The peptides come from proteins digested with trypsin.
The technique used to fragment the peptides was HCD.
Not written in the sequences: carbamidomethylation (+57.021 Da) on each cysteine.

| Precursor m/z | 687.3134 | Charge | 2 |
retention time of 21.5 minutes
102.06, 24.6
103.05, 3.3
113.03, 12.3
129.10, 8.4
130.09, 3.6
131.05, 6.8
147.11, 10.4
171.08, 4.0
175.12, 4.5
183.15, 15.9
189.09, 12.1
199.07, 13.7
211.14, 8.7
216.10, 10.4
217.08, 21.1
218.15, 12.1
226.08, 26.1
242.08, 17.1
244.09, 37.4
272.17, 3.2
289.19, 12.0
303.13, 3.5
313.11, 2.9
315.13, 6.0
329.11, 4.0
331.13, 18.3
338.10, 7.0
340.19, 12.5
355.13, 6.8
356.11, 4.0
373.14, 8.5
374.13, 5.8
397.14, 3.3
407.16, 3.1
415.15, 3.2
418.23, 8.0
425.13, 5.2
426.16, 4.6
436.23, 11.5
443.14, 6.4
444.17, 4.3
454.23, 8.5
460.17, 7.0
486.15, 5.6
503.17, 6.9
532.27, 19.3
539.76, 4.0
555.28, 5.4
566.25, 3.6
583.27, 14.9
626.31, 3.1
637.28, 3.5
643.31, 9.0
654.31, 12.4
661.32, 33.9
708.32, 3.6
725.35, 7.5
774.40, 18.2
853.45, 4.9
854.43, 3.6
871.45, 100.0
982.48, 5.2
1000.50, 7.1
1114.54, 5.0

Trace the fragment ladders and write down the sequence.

The precursor has m/z 687.3134 and charge 2+, which gives a neutral mass of 1372.612 Da.

Start at 19.018 (water plus a proton) and follow the y series from the C-terminus:
y1 147.11: +128.09 = K
y2 218.15: +71.04 = A
y3 289.19: +71.04 = A
y4 418.23: +129.04 = E
y5 532.27: +114.04 = N
y6 661.32: +129.05 = E
y7 774.40: +113.08 = L/I
y8 871.45: +97.05 = P
y9 1000.50: +129.05 = E
y10 1114.54: +114.04 = N
Last y ion to whole peptide (MH+): 259.08 = a mass that would fit C(+57.02) + V, or M + Q

Take a proton (1.007) as the start and read the b series from the N-terminus:
b1 131.05: +130.04 = S with the terminal +43.01
b3 374.13: +243.08 = a mass that would fit D + Q, or E + N
b4 503.17: +129.04 = E

b 131.05 plus y 1114.54 differs from the neutral mass plus two protons by 129.04 = E

It matches (+43.01)-SENEPIENEAAK, which is 1372.611 Da by calculation. Telling L from I takes more than these masses.

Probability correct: 99%
Peaks accounted for: 102.06 = Imm-E, 103.05 = a1, 129.10 = y1-H2O, 130.09 = y1-NH3, 131.05 = b1, 147.11 = y1, 183.15 = int(PI-CO), 211.14 = int(PI), 216.10 = int(EN-CO), 218.15 = y2, 226.08 = int(EN-H2O), 242.08 = b2-H2O, 244.09 = int(EN), 289.19 = y3, 315.13 = int(NEA), 340.19 = int(EPI), 355.13 = int(ENE-H2O), 373.14 = int(ENE), 374.13 = b3, 418.23 = y4, 436.23 = y8²⁺, 444.17 = int(ENEA), 454.23 = int(NEPI), 486.15 = b4-NH3, 503.17 = b4, 532.27 = y5, 583.27 = int(PIENE), 643.31 = y6-H2O, 654.31 = int(PIENEA), 661.32 = y6, 774.40 = y7, 853.45 = y8-H2O, 854.43 = y8-NH3, 871.45 = y8, 982.48 = y9-H2O, 1000.50 = y9, 1114.54 = y10